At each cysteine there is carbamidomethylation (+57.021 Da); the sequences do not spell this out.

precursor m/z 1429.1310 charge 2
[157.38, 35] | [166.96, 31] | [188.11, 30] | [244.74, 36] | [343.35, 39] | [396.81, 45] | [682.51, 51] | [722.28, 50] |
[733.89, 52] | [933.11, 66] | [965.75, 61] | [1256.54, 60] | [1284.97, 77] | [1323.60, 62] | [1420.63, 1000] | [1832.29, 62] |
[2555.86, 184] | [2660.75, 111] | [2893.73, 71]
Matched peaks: 1323.60 = y13, 1420.63 = y14 +P
Hits: {"EEGSFTEGLSEASLPSGLMEGSAEDAEK": "60%"}

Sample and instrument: The sample material stems from Mus musculus. Sample details: material: RNA pull-down eluate from differentiated neuronal cell lysate; extract: desthiobiotinylated RNA affinity purification. The sample was digested using trypsin. Measured on Q Exactive HF. Fragment peaks have been charge-reduced to 1+ wherever their charge could be determined.